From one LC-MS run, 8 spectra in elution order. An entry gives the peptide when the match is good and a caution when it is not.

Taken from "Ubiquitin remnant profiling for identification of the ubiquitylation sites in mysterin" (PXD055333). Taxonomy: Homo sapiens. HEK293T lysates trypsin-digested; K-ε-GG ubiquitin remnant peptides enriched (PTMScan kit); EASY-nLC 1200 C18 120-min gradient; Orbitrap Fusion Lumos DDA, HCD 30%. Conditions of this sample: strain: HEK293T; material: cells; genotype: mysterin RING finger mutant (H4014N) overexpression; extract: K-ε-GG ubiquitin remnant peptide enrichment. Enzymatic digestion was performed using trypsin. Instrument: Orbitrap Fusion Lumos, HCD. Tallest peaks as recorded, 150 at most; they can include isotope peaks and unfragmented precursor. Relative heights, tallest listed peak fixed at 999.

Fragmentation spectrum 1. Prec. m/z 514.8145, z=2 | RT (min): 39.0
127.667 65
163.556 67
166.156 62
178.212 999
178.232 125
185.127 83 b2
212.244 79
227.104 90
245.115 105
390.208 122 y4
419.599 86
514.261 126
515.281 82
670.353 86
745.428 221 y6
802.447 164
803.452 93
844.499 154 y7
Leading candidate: ALVLK(+114.04)GASR
How sure: 90%
Competing matches: none
Monoisotopic mass: 1027.6138 Da
Share of listed intensity explained: 21%
Backbone bonds with an ion: 3 of 8

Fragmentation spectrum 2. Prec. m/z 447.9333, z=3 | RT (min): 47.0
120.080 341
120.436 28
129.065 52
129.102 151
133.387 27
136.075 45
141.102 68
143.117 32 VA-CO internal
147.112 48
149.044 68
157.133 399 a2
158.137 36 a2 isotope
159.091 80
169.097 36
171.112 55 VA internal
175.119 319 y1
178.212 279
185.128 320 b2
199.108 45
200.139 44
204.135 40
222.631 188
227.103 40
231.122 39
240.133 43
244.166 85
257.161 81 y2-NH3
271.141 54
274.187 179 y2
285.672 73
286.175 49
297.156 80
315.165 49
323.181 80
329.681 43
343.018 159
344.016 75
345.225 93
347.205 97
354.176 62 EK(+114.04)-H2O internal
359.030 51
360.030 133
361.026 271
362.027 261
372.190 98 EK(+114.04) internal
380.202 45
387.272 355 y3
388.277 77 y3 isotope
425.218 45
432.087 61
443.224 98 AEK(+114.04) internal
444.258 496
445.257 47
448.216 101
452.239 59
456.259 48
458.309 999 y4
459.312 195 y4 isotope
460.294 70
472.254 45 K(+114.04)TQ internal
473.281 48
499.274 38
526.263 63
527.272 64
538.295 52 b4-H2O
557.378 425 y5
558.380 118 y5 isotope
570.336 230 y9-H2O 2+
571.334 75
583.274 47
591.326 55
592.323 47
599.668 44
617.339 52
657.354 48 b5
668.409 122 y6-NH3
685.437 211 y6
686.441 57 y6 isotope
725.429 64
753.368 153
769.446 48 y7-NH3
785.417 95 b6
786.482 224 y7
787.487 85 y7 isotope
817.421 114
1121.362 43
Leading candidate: LAEK(+114.04)TQVAIVR
How sure: 99%
Competing matches: none
Monoisotopic mass: 1340.7776 Da
Share of listed intensity explained: 49%
Backbone bonds with an ion: 8 of 10

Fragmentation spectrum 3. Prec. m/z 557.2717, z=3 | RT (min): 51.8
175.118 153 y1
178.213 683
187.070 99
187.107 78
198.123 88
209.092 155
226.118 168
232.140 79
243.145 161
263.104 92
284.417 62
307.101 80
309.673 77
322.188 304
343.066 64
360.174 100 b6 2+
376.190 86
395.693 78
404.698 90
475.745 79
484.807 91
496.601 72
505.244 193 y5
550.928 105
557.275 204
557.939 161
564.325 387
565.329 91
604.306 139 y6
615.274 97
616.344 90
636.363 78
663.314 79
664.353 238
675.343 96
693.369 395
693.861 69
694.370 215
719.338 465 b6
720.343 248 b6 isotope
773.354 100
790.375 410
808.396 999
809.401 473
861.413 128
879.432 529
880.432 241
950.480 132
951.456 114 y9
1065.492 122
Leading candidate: RKM(+15.99)SEASM(+15.99)IVSGADR
How sure: 90%
Competing matches: none
Monoisotopic mass: 1668.7923 Da
Share of listed intensity explained: 15%
Backbone bonds with an ion: 4 of 14

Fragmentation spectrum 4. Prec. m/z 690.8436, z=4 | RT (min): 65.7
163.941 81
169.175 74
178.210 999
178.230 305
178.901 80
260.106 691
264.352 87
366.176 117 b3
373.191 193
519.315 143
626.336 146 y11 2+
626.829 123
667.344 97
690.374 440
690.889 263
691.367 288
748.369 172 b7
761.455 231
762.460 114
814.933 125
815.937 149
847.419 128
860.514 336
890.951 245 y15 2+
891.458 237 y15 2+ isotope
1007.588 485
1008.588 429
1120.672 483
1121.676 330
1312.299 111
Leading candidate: HDIPDLGTMSEAK(+114.04)PHLITHGFSSR
How sure: 60%
Competing matches: none

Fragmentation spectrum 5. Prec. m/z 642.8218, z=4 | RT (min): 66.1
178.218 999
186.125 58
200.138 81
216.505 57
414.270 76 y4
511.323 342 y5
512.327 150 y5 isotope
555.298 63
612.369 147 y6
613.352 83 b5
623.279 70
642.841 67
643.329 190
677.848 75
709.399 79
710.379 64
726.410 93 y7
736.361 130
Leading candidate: LKEIEK(+114.04)QDDMTSFYNTPPLGK
How sure: 75%
Competing matches: LK(+114.04)EIEKQDDMTSFYNTPPLGK - 15%
These differ only in where the modification sits.

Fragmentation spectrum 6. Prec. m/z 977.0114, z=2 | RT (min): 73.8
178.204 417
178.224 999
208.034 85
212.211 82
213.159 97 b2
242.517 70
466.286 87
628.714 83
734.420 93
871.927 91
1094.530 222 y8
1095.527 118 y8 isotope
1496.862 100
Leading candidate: IVILEYQPSK(+114.04)NMFEK
How sure: 50%
Competing matches: IVILEYQPSKNMFEK(+114.04) - 5%
These differ only in where the modification sits.

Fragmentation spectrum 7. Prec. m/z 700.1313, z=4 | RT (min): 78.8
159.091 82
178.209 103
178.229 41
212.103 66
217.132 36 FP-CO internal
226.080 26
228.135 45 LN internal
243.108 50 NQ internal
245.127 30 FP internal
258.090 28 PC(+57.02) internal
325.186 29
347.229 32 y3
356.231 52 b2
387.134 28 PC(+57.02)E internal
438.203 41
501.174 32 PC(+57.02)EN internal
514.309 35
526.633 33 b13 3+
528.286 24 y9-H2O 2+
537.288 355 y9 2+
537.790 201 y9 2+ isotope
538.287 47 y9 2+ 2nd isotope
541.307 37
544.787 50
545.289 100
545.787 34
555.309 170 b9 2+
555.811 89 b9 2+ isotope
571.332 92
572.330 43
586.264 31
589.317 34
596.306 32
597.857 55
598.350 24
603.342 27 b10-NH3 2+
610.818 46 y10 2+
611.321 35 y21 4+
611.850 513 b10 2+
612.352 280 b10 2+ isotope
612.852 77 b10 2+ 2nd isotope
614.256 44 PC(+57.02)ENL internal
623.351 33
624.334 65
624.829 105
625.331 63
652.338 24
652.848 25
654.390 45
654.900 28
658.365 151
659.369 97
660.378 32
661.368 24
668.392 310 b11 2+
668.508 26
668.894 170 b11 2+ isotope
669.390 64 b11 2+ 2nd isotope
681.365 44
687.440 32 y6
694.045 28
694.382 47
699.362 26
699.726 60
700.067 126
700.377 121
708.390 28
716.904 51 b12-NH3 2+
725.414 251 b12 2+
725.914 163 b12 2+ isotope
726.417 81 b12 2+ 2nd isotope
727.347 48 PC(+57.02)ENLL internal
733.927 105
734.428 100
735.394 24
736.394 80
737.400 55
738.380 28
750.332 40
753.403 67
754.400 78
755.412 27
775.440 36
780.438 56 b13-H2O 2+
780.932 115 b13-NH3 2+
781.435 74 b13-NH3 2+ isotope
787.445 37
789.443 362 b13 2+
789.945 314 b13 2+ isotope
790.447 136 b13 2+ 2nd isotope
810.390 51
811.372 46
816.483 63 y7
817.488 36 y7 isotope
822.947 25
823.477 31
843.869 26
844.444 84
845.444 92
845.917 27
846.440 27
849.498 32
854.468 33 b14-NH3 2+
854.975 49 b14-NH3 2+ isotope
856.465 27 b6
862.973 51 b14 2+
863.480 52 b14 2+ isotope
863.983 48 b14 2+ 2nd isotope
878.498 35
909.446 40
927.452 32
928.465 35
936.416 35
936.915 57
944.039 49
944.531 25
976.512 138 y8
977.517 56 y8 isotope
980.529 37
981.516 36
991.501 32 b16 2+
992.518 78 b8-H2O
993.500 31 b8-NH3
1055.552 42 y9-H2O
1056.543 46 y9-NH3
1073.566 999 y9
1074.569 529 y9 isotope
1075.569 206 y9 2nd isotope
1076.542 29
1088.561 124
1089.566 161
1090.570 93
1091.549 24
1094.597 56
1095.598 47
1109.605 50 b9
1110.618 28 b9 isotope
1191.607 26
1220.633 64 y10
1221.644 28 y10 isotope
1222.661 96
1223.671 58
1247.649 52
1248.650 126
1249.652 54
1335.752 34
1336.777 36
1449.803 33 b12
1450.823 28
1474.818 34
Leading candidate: K(+114.04)LSQERPGVLLNQFPC(+57.02)ENLLTVK
How sure: 99%
Competing matches: none
Monoisotopic mass: 2796.4956 Da
Share of listed intensity explained: 60%
Backbone bonds with an ion: 12 of 22

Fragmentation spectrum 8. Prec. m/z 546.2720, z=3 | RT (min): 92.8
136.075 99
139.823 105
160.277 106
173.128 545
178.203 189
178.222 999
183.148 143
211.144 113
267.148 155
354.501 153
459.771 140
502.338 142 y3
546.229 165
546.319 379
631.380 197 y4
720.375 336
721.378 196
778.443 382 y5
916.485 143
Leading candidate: SDFFQSFFEK(+114.04)LK
How sure: 65%
Competing matches: SDFFQSFFEKLK(+114.04) - 25%
These differ only in where the modification sits.